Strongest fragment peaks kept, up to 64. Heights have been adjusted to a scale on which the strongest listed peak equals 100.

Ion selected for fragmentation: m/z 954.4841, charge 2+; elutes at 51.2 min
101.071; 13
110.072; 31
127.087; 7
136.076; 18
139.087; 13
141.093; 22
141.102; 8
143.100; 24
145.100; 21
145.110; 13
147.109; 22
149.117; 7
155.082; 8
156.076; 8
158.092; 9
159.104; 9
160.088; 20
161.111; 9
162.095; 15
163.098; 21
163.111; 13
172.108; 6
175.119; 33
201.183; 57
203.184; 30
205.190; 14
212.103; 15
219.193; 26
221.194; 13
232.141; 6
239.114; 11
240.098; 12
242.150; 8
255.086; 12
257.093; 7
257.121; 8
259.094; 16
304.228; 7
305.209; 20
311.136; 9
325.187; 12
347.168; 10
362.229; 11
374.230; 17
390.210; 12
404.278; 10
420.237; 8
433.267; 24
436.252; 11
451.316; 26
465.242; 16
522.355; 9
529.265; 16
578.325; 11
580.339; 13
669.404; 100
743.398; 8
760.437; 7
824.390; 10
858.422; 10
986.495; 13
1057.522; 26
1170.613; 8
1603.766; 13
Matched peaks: y1 at 175.119, y2 at 232.141, y6 at 669.404, b1 at 465.242, b2 at 578.325, b4 at 824.390, y1-NH3 at 158.092, imm Q at 101.071
Best hit: [+304.2054]-C[+57.0215]LMDQATDPNILGR, 0.90
Formula: C72[13C]7H134N23[15N]O26S2; Theoretical neutral mass: 1906.9548 Da; Precursor mass error: -0.6 ppm; Explained intensity: 19%; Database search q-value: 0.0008; Protein: DNA-dependent protein kinase catalytic subunit (PRKDC, P78527); Position in protein: 4106-4119; Protein's organism: Homo sapiens; Measured neutral mass: 1906.954 Da; Order not shown by the fragments: M3-D4, Q5-D8, P9-L12

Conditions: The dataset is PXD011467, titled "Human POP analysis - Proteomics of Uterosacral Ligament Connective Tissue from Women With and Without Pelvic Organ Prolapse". Sample: Homo sapiens. Sample details: material: uterosacral ligament connective tissue. Cleavage enzyme: trypsin. Analysis was carried out on Q Exactive.